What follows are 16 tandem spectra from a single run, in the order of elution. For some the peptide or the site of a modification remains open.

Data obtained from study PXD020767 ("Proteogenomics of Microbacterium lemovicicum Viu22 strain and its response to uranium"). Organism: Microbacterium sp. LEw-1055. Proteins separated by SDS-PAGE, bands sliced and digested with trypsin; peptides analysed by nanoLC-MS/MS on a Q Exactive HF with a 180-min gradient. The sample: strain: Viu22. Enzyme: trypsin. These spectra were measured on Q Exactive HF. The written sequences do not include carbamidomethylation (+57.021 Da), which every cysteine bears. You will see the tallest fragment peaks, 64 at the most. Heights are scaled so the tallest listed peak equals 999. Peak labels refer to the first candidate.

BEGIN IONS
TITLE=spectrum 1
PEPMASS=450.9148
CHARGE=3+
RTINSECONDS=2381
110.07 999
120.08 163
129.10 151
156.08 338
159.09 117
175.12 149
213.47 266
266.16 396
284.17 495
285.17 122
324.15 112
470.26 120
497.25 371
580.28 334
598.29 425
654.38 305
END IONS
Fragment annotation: 284.17 (y2), 470.26 (y3), 654.38 (y5), 285.17 (b3), 497.25 (b5), 598.29 (b6), 129.10 (y1-H2O), 266.16 (y2-H2O), 580.28 (b6-H2O), 324.15 (internal WH), 110.07 (imm H), 159.09 (imm W)
Rank 1: AGRPDTVALWHK
Probability correct: 99%
Order not shown by the fragments: A1-R3, P4-D5, A8-L9, H11-K12

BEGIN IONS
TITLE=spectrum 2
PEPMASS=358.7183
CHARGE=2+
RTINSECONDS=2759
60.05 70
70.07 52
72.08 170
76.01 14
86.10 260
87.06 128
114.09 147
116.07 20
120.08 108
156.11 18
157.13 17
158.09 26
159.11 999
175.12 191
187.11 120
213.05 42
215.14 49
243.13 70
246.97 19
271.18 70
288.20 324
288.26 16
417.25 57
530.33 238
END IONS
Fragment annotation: none
Rank 1: none found

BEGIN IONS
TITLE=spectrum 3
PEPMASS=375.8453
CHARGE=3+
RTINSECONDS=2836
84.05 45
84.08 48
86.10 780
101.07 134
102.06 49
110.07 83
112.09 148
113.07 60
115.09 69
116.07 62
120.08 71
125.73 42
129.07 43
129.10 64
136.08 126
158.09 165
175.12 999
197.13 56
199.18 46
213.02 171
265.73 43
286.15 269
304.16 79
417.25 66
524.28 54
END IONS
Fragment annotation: none
Rank 1: none found

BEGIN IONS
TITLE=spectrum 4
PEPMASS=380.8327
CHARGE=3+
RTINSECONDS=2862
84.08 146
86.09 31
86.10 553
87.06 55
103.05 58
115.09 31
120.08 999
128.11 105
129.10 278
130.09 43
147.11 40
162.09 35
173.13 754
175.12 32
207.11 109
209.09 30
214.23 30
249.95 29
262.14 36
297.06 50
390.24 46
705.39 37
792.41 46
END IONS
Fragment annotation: none
Rank 1: no reliable match

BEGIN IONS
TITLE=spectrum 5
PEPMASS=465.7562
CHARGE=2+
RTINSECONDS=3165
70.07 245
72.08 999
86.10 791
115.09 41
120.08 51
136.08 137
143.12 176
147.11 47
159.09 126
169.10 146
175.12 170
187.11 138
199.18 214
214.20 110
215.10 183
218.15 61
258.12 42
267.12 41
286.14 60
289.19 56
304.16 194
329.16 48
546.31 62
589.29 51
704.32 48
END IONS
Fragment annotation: 147.11 (y1), 218.15 (y2), 289.19 (y3), 546.31 (y5), 215.10 (b2), 286.14 (b3), 187.11 (a2), 258.12 (internal AW), 329.16 (internal AWA), 72.08 (imm V), 159.09 (imm W)
Rank 1: VDAVAWAAK
Probability correct: 99%
Order not shown by the fragments: V1-D2, A5-W6

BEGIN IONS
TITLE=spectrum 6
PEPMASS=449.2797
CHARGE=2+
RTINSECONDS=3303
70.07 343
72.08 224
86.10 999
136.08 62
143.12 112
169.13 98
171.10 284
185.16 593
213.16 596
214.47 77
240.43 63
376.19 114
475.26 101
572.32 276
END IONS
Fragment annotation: 376.19 (y4), 475.26 (y5), 572.32 (y6), 213.16 (b2), 185.16 (a2), 70.07 (imm P), 72.08 (imm V), 86.10 (imm L/I)
Rank 1: IVLPVGSGR
Probability correct: 99%
Order not shown by the fragments: I1-V2, G6-R9

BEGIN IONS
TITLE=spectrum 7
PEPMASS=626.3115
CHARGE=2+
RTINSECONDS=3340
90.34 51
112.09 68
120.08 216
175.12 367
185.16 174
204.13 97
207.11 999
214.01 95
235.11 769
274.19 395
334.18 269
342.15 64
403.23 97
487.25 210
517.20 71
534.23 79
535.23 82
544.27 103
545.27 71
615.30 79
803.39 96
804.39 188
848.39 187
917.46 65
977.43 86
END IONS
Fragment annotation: none
Rank 1: not identified

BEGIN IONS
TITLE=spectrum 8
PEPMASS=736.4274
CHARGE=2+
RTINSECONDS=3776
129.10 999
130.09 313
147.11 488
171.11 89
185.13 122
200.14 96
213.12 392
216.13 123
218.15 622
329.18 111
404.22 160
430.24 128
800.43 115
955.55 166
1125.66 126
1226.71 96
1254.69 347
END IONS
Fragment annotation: 147.11 (y1), 218.15 (y2), 404.22 (y4), 955.55 (b9), 1125.66 (b11), 1254.69 (b12), 129.10 (y1-H2O), 130.09 (y1-NH3), 200.14 (y2-H2O), 329.18 (y3-H2O), 1226.71 (a12), 171.11 (internal LG)
Rank 1: VVRELTSLGLGEAK
Probability correct: 90%
Order not shown by the fragments: V1-G9

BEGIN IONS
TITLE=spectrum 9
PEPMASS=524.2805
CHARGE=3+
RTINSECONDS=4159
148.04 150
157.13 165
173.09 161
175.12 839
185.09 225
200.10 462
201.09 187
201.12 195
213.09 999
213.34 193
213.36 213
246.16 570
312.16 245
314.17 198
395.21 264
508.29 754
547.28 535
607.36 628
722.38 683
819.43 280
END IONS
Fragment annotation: none
Rank 1: no reliable match

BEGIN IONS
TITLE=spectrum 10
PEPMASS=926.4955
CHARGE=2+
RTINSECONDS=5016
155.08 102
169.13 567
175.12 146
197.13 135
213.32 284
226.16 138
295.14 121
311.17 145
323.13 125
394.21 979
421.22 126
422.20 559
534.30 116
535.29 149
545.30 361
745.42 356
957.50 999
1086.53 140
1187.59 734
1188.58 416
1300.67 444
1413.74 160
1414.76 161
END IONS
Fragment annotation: 175.12 (y1), 545.30 (y5), 745.42 (y7), 957.50 (y9), 1086.53 (y10), 1187.59 (y11), 1300.67 (y12), 323.13 (b4-NH3), 421.22 (b5-H2O), 422.20 (b5-NH3), 534.30 (b6-H2O), 535.29 (b6-NH3), 155.08 (internal GP), 169.13 (internal PV-CO), 197.13 (internal PV), 311.17 (internal GGPV)
Rank 1: QGGPVLLTEPDSLPSSVR
Probability correct: 90%
Order not shown by the fragments: Q1-L6, P10-D11, S12-L13, P14-V17

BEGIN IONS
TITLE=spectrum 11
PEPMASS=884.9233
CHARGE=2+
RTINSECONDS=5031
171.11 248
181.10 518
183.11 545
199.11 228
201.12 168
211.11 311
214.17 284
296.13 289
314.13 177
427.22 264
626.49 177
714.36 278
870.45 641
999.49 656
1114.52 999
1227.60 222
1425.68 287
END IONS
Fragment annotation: 714.36 (y5), 870.45 (y7), 999.49 (y8), 1114.52 (y9), 1227.60 (y10), 427.22 (y7-NH3^2), 211.11 (b2-H2O), 201.12 (a2), 171.11 (internal PT-CO), 181.10 (internal PT-H2O), 199.11 (internal PT), 296.13 (internal DPT-H2O), 314.13 (internal DPT)
Rank 1: EVDPTLDEGVYTQFR
Probability correct: 90%
Order not shown by the fragments: E1-T5, G9-V10, Y11-R15

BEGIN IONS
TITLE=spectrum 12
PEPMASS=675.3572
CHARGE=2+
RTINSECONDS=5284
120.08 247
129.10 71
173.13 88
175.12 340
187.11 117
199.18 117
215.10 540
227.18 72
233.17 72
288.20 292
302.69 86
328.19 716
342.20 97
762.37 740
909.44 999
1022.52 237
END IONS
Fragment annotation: 175.12 (y1), 288.20 (y2), 762.37 (y7), 909.44 (y8), 1022.52 (y9), 215.10 (b2), 328.19 (b3), 187.11 (a2), 199.18 (internal LL-CO), 227.18 (internal LL), 342.20 (internal DLL), 120.08 (imm F)
Rank 1: VDLLFGSNSELR
Probability correct: 99%
Order not shown by the fragments: V1-D2, G6-E10

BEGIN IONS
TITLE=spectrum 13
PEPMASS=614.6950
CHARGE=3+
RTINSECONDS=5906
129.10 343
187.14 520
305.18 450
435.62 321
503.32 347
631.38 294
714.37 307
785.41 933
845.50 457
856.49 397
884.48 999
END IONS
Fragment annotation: 305.18 (y3), 503.32 (y5), 631.38 (y6), 845.50 (y8), 714.37 (b6), 785.41 (b7), 884.48 (b8), 129.10 (y1-H2O), 856.49 (y16-NH3^2)
Rank 1: LRDDLTAVITLQVVSAK
Probability correct: 90%
Order not shown by the fragments: L1-T6, T10-L11, S15-K17

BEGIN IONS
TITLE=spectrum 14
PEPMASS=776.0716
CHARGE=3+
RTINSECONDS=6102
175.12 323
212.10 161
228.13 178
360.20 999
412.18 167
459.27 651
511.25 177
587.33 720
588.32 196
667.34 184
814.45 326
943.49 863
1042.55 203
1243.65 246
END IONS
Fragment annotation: 175.12 (y1), 360.20 (y3), 459.27 (y4), 587.33 (y5), 814.45 (y7), 943.49 (y8), 1243.65 (y12), 212.10 (b3-H2O), 412.18 (b5-H2O), 511.25 (b6-H2O), 667.34 (b8-H2O), 228.13 (internal NL)
Rank 1: AGTEAVGVVDAIGSGVENLQVGQR
Probability correct: 90%
Order not shown by the fragments: A1-I12, G13-V16, N18-L19, G22-Q23

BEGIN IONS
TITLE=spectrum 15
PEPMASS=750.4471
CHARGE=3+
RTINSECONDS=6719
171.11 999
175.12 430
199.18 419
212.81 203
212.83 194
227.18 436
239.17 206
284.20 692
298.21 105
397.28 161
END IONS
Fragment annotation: 175.12 (y1), 171.11 (b2), 284.20 (b3), 397.28 (b4), 199.18 (internal LL-CO), 227.18 (internal LL), 298.21 (internal ALL)
Rank 1: VALLLEPLLADRGETVTAVIR
Probability correct: 60%
Lower-ranked matches: anything else, probability 40%

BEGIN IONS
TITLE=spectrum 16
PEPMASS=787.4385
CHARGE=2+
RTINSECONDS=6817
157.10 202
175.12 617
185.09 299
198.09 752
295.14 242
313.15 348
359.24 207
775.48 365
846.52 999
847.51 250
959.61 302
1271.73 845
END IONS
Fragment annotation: 175.12 (y1), 359.24 (y3), 775.48 (y7), 846.52 (y8), 959.61 (y9), 1271.73 (y12), 198.09 (b3-H2O), 157.10 (internal SP-CO), 185.09 (internal SP), 295.14 (internal PSQ-H2O), 313.15 (internal PSQ)
Rank 1: GSASPSQLAGFLVALR
Probability correct: 90%
Order not shown by the fragments: G1-S4, P5-Q7, G10-V13, A14-L15